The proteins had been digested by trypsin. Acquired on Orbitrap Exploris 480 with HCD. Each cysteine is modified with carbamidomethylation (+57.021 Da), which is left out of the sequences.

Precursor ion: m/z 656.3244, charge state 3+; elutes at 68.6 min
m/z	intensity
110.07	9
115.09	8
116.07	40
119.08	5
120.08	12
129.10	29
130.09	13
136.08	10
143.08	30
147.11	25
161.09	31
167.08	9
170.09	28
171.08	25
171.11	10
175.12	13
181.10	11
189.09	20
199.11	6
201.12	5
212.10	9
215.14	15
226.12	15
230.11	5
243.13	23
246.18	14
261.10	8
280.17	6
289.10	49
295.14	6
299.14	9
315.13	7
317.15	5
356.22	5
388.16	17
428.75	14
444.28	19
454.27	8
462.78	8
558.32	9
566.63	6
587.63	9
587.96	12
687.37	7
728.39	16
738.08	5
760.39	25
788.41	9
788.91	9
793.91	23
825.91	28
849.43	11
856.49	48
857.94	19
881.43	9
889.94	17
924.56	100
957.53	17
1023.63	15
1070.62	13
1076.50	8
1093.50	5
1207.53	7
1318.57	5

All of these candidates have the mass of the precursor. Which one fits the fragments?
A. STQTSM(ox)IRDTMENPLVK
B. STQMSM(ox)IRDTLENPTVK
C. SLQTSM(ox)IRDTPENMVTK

STQMSM(ox)IRDTLENPTVK, listed as B. A count of matched b and y ions gives 6 for A, 10 for B and 2 for C.

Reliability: probable, 95%
Assignments:
- 129.10: y1-H2O
- 130.09: y1-NH3
- 147.11: y1
- 161.09: a2
- 171.08: b2-H2O
- 189.09: b2
- 246.18: y2
- 299.14: b3-H2O
- 317.15: b3
- 444.28: y4
- 558.32: y5
- 687.37: y6
- 728.39: y13-CH4SO++
- 760.39: y13++
- 793.91: y14-CH4SO++
- 825.91: y14++
- 857.94: y15-CH4SO++
- 881.43: y15-NH3++
- 889.94: y15++